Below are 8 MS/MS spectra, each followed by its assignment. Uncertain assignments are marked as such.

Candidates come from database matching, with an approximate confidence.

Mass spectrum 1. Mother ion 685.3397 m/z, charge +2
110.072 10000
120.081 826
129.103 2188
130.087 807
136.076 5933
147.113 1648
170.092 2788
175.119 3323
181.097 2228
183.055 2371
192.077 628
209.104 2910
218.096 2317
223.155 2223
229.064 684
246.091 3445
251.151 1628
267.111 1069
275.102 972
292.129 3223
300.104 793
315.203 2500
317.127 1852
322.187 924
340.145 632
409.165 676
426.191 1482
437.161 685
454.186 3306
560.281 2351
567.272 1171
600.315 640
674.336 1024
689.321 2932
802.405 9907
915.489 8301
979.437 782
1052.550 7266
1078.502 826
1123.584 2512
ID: NMAHILEQQER as its M+1 isotope - near certain, 99%
Explained peaks: immonium H = 110.072, y1 = 175.119, int(AH) = 209.104, a2 = 218.096, int(HI-CO) = 223.155, b2-NH3 = 229.064, b2 = 246.091, int(HI) = 251.151, b3-NH3 = 300.104, b3 = 317.127, int(AHI) = 322.187, int(MAH) = 340.145, a4 = 426.191, b4-NH3 = 437.161, b4 = 454.186, y4 = 560.281, b5 = 567.272, y5 = 689.321, y6 = 802.405, y7 = 915.489, y8 = 1052.550, y9 = 1123.584

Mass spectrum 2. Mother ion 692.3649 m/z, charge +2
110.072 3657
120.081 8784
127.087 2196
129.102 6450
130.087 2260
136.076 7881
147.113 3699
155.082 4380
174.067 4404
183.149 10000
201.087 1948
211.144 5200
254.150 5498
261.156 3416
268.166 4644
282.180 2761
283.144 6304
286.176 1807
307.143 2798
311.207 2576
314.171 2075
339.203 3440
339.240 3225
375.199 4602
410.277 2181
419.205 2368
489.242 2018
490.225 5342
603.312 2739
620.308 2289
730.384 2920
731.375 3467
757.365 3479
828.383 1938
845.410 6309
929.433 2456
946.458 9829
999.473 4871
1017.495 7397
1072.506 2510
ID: VGPLATNGALN[Deamidated]NGGK - likely, 80%; else VGPLATNGALNN[Deamidated]GGK - long shot, 15%
Positional isomers that this scan does not fully resolve.
Explained peaks, assuming the first: int(GP-CO) = 127.087, a2 = 129.102, y1-NH3 = 130.087, y1 = 147.113, int(GP) = 155.082, int(PL-CO) = 183.149, int(PL) = 211.144, b3 = 254.150, y3 = 261.156, int(GPL) = 268.166, int(PLA) = 282.180, int(LAT) = 286.176, int(GPLA) = 339.203, y4 = 375.199, y5 = 490.225, y6 = 603.312, y8 = 731.375, y9-NH3 = 828.383, y9 = 845.410, y10-NH3 = 929.433, y10 = 946.458, y11 = 1017.495

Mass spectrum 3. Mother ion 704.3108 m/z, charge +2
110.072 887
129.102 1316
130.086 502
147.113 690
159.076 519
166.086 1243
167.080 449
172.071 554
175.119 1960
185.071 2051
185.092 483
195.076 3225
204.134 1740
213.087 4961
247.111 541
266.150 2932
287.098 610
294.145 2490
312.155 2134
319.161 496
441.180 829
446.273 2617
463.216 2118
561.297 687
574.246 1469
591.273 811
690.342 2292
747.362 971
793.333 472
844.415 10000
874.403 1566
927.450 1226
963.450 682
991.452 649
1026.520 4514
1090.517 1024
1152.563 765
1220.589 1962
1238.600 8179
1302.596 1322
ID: ASNGDAW[Oxidation]VQGSDGK - likely, 75%
Explained peaks: y1-H2O = 129.102, y1-NH3 = 130.086, y1 = 147.113, b2 = 159.076, y2 = 204.134, y3 = 319.161, y5 = 463.216, y6-NH3 = 574.246, y6 = 591.273, y7 = 690.342, y8-H2O = 874.403, y9 = 963.450

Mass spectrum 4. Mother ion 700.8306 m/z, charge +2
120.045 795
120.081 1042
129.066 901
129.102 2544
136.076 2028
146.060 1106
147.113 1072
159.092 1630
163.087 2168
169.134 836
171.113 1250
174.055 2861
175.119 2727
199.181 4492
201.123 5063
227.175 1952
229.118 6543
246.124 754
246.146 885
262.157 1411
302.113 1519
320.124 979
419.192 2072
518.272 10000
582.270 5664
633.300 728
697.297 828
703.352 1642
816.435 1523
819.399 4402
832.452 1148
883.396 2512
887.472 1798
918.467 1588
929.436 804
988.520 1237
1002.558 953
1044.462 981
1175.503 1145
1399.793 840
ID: VEW[Trp->Kynurenin]VSVDPYM[Oxidation]R - very likely, 85%
Explained peaks: immonium Y = 136.076, immonium W = 159.092, y1 = 175.119, a2 = 201.123, b2 = 229.118, b3 = 419.192, y4-CH4SO = 518.272, y4 = 582.270, y5-CH4SO = 633.300, y5 = 697.297, y7-CH4SO = 819.399, y7 = 883.396, y8-CH4SO = 918.467

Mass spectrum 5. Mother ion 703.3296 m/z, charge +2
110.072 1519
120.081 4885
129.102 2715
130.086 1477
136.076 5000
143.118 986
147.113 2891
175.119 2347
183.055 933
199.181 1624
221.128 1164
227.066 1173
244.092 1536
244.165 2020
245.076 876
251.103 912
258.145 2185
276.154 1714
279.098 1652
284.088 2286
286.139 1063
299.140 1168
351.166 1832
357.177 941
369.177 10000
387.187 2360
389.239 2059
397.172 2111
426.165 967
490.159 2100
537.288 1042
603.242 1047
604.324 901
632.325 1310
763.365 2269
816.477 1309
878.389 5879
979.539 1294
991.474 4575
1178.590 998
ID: EN[Deamidated]GIIDMNELEK - near certain, 98%
Explained peaks: y1-H2O = 129.102, y1-NH3 = 130.086, y1 = 147.113, b2-H2O = 227.066, b2 = 245.076, y2-H2O = 258.145, y2 = 276.154, b3-H2O = 284.088, int(N[Deamidated]GI) = 286.139, int(NEL) = 357.177, y3 = 389.239, b4-H2O = 397.172, int(DMNE) = 490.159, y5 = 632.325, y6 = 763.365, y7 = 878.389, y8 = 991.474

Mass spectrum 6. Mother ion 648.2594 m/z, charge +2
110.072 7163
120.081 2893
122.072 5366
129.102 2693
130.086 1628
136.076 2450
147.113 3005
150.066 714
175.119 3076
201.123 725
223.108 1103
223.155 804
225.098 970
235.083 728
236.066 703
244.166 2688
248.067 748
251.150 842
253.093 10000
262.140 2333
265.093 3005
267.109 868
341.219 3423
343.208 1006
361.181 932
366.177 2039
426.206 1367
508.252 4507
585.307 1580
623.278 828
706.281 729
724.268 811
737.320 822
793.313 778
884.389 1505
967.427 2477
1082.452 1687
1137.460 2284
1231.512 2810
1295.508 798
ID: none found

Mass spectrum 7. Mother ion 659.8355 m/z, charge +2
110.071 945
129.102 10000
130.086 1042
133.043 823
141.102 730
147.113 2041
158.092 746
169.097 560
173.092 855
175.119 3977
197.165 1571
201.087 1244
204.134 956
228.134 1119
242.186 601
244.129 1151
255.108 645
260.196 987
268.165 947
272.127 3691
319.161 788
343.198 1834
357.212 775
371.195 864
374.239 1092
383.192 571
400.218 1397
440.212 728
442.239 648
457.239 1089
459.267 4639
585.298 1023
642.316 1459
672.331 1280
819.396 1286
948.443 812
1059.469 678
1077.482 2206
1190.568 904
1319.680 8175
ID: KIEEFSGANVD[Dehydrated]K - very likely, 90%
Explained peaks: y1-H2O = 129.102, y1-NH3 = 130.086, y1 = 147.113, b2 = 242.186, y2 = 244.129, y3 = 343.198, y4-NH3 = 440.212, y4 = 457.239, y6 = 585.298, y7 = 672.331, y8 = 819.396, y9 = 948.443, y10-H2O = 1059.469, y10 = 1077.482, y11 = 1190.568

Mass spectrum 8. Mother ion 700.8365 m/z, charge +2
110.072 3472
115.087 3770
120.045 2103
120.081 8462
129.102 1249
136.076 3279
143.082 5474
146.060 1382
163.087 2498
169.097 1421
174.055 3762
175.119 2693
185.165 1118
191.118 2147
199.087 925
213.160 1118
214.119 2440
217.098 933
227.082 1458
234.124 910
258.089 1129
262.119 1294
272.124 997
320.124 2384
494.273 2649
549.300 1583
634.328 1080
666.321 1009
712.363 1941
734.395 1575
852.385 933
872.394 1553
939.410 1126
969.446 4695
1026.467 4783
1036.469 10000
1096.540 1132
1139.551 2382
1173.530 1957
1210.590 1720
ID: W[Trp->Kynurenin]ALGPC[Carbamidomethyl]YSSLSR - very likely, 90%
Explained peaks: immonium Y = 136.076, a1 = 163.087, y1 = 175.119, a2 = 234.124, b2 = 262.119, y5 = 549.300, y6 = 712.363, y7 = 872.394, b8 = 939.410, y8 = 969.446, y9 = 1026.467, y10 = 1139.551, y11 = 1210.590

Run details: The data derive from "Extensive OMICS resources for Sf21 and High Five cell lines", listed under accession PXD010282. The study covers Spodoptera frugiperda and Trichoplusia ni. The digestion used trypsin. Fragments with a clear isotope pattern were recalculated as singly charged ions.